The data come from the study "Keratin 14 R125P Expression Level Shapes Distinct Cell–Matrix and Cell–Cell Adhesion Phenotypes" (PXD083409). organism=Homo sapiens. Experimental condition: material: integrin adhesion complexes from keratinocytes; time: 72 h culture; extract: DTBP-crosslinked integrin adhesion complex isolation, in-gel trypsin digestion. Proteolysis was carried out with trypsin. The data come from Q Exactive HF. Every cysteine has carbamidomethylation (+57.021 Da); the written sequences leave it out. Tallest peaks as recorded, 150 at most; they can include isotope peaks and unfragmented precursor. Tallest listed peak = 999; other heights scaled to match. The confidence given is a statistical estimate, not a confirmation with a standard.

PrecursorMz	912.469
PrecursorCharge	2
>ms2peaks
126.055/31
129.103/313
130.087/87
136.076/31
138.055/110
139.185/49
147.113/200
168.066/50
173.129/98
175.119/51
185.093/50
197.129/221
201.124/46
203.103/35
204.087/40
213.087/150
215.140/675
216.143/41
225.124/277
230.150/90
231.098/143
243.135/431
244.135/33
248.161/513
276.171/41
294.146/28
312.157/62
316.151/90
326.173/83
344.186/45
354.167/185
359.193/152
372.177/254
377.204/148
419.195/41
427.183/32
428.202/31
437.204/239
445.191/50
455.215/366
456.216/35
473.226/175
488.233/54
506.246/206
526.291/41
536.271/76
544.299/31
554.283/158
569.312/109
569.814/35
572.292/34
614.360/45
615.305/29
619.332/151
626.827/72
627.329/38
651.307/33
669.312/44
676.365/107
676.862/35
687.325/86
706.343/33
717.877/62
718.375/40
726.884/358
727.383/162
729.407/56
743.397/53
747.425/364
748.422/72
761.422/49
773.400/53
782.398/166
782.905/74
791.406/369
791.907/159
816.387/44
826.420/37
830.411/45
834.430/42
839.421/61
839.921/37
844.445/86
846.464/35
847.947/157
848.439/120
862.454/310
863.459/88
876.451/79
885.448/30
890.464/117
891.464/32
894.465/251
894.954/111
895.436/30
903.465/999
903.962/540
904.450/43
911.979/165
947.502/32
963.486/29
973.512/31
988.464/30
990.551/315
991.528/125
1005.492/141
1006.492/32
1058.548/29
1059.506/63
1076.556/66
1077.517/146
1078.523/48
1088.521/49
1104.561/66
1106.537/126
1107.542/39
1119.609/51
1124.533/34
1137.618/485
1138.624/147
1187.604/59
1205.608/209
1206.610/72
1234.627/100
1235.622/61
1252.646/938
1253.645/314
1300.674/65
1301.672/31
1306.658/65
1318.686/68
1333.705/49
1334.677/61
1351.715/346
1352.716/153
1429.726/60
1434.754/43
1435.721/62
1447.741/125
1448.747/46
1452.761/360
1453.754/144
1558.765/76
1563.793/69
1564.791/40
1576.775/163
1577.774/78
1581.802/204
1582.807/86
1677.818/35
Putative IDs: {"ELETVDFKDKLEETK": "99%"}
Modified residues: none
Intensity explained: 81%
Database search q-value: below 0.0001
Organism: Homo sapiens
Observed mass: 1822.923 Da
Matched peaks:
* 147.11 = y1
* 248.16 = y2
* 377.20 = y3
* 506.25 = y4
* 619.33 = y5
* 747.43 = y6
* 862.45 = y7
* 990.55 = y8
* 1137.62 = y9
* 569.31 = y9^2
* 1252.65 = y10
* 626.83 = y10^2
* 1351.72 = y11
* 676.37 = y11^2
* 1452.76 = y12
* 726.88 = y12^2
* 1581.80 = y13
* 791.41 = y13^2
* 847.95 = y14^2
* 243.14 = b2
* 372.18 = b3
* 473.23 = b4
* 572.29 = b5
* 687.33 = b6
* 1077.52 = b9
* 1205.61 = b10
* 1318.69 = b11
* 1447.74 = b12
* 1576.78 = b13
* 1677.82 = b14
* 839.42 = b14^2
* 129.10 = y1-18
* 130.09 = y1-17
* 230.15 = y2-18
* 359.19 = y3-18
* 488.23 = y4-18
* 844.45 = y7-18
* 1119.61 = y9-18
* 1234.63 = y10-18
* 1333.71 = y11-18
* 1334.68 = y11-17
* 1434.75 = y12-18
* 717.88 = y12-18^2
* 1563.79 = y13-18
* 782.40 = y13-18^2
* 225.12 = b2-18
* 354.17 = b3-18
* 455.22 = b4-18
* 554.28 = b5-18
* 669.31 = b6-18
* 816.39 = b7-18
* 1059.51 = b9-18
* 1187.60 = b10-18
* 1300.67 = b11-18
* 1429.73 = b12-18
* 1558.77 = b13-18
* 830.41 = b14-18^2
* 215.14 = a2
* 344.19 = a3
* 544.30 = a5
* 903.47 = precursor-18^2
* 173.13 = internal TV-28
* 201.12 = internal TV
* 203.10 = internal ET-28
* 213.09 = internal ET-18
* 231.10 = internal ET
* 276.17 = internal FK
* 316.15 = internal TVD
* 445.19 = internal ETVD
* 216.14 = a2 13C
* 456.22 = b4-18 13C
* 569.81 = y9^2 13C
* 627.33 = y10^2 13C
* 676.86 = y11^2 13C
* 718.38 = y12-18^2 13C
* 727.38 = y12^2 13C
* 748.42 = y6 13C
* 782.91 = y13-18^2 13C
* 791.91 = y13^2 13C
* 839.92 = b14^2 13C
* 863.46 = y7 13C
* 903.96 = precursor-18^2 13C
* 1078.52 = b9 13C
* 1138.62 = y9 13C
* 1206.61 = b10 13C
* 1235.62 = y10-18 13C
* 1253.65 = y10 13C
* 1301.67 = b11-18 13C
* 1352.72 = y11 13C
* 1448.75 = b12 13C
* 1453.75 = y12 13C
* 1564.79 = y13-18 13C
* 1577.77 = b13 13C
* 1582.81 = y13 13C